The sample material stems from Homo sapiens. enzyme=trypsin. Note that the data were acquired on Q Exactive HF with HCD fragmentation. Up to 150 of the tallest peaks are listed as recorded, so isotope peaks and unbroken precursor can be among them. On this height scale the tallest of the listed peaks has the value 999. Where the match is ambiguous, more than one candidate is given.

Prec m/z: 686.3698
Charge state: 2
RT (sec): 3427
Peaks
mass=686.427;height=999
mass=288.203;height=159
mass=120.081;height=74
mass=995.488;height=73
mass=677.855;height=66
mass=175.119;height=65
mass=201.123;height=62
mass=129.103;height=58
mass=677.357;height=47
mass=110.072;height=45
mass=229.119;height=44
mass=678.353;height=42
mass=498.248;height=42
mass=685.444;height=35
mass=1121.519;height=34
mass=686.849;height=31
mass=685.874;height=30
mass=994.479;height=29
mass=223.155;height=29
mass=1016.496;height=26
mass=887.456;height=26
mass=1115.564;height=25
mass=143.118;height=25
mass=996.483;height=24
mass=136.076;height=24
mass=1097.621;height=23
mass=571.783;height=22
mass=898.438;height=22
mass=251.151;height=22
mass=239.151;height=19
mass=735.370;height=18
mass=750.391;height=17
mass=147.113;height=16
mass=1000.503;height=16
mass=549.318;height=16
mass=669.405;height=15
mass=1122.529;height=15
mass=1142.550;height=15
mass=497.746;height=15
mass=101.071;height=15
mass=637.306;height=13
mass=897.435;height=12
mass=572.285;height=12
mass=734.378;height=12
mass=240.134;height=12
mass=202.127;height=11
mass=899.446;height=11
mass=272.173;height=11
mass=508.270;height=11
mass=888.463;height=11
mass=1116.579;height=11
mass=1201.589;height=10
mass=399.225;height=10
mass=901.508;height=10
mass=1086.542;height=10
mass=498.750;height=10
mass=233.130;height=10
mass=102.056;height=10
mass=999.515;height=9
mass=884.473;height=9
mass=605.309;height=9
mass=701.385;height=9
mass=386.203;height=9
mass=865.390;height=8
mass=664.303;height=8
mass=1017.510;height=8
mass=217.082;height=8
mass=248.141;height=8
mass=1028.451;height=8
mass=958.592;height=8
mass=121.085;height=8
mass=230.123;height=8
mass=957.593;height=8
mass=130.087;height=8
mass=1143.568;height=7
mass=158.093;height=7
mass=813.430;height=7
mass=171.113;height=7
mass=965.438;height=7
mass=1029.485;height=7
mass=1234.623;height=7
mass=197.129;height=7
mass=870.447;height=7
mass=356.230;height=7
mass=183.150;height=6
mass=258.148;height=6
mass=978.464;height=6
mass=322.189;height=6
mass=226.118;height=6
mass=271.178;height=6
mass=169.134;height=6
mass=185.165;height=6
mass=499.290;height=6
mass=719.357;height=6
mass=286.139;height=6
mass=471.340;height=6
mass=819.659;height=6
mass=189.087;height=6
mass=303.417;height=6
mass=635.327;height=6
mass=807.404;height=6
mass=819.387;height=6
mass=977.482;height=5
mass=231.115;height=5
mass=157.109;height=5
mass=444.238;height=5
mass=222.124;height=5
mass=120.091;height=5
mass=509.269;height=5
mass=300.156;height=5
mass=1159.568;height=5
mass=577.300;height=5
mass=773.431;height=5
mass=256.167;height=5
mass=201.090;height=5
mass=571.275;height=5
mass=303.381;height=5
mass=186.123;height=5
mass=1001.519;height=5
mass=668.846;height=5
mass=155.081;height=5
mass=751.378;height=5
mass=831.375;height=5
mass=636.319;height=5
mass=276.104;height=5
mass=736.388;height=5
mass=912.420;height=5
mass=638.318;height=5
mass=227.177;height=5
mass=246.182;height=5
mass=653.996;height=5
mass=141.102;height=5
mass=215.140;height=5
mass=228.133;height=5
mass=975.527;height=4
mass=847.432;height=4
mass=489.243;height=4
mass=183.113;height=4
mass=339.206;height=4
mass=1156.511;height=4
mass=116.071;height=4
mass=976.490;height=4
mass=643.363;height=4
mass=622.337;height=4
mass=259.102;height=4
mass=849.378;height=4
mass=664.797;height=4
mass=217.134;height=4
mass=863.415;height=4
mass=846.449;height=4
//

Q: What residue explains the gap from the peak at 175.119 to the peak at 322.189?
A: The difference is 147.070, which corresponds to phenylalanine (F), residue mass 147.068.

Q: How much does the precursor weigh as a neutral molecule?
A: 1370.725 Da, obtained as 2 × (m/z − 1.00728).

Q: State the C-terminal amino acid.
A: Arginine, symbol R.

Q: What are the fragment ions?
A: [(175.119, "y1 +R"), (322.189, "y2 +F"), (508.270, "y3 +W"), (637.306, "y4 +E"), (750.391, "y5 +I"), (887.456, "y6 +H"), (444.238, "y6^2"), (1016.496, "y7 +E"), (1115.564, "y8 +V"), (356.230, "b3 +QKV"), (622.337, "b5 +EH"), (157.109, "y1-H2O"), (158.093, "y1-NH3"), (239.151, "b2-H2O"), (240.134, "b2-NH3"), (339.206, "b3-NH3"), (605.309, "b5-NH3"), (846.449, "b7-H2O"), (847.432, "b7-NH3"), (101.071, "a1"), (677.357, "p-H2O^2"), (677.855, "p-NH3^2"), (102.056, "imm(E)"), (110.072, "imm(H)"), (120.081, "imm(F)"), (121.085, "imm(F) iso1"), (509.269, "y3 iso1"), (678.353, "p-NH3^2 iso1"), (888.463, "y6 iso1")]

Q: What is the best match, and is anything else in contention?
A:
* QKVEHIEWFR (confidence 0.90)

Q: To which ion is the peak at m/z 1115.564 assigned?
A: mz=1115.564; ion=y8; description=the last 8 residues (VEHIEWFR), charge 1+

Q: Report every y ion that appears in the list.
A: y1, y2, y3, y4, y5, y6, y7 and y8.

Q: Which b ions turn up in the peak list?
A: b3 and b5.

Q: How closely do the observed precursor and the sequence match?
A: That is an error of +11.3 ppm, since the calculated m/z is 686.3620.